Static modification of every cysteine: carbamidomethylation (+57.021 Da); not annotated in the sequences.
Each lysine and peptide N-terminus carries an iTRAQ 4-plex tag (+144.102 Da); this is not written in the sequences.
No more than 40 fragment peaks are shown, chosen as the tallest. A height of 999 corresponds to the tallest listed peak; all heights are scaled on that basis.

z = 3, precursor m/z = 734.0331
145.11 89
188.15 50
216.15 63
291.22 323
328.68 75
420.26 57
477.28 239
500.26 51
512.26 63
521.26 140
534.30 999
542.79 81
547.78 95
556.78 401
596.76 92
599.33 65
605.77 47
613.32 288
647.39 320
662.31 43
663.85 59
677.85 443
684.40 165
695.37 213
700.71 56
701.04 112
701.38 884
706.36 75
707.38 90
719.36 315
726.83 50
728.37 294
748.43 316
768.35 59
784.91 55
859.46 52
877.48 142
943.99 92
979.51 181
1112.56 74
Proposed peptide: ASQS[+79.9663]RPNSSALETLGGEK
How sure: possible
Other possibilities: AS[+79.9663]QSRPNSSALETLGGEK, possible
Too few site-determining ions to place the modification firmly.
Protein match: Serine/threonine-protein kinase 10 (STK10, O94804) | Residues: 447-464 | Measured neutral mass: 2199.077 Da
Assignments for the leading candidate:
145.11 89 tag ion
188.15 50 a1+
216.15 63 b1+
291.22 323 y1+
328.68 75 b5-H3PO4++
420.26 57 y2+
477.28 239 y3+
500.26 51 b4-H3PO4+
512.26 63 none
521.26 140 b9-H3PO4++
534.30 999 y4+
542.79 81 none
547.78 95 none
556.78 401 b10-H3PO4++
596.76 92 b10-H2O++
599.33 65 none
605.77 47 b10++
613.32 288 b11-H3PO4++
647.39 320 y5+
662.31 43 b11++
663.85 59 none
677.85 443 b12-H3PO4++
684.40 165 none
695.37 213 none
700.71 56 none
701.04 112 none
701.38 884 precursor-H3PO4+++
706.36 75 none
707.38 90 none
719.36 315 none
726.83 50 b12++
728.37 294 none
748.43 316 y6+
768.35 59 b13-H2O++
784.91 55 b14-H3PO4++
859.46 52 y7-H2O+
877.48 142 y7+
943.99 92 y17-H3PO4++
979.51 181 none
1112.56 74 b10-H3PO4+

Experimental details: In terms of species, the sample is from Homo sapiens. Experimental condition: strain: HCT116; material: cells; extract: IMAC phosphopeptide enrichment; itraq mix: metastatic clone (116, 117) and non-metastatic parent clone (114, 115). Protease for the digest: trypsin. The mass spectrometer was LTQ Orbitrap Velos.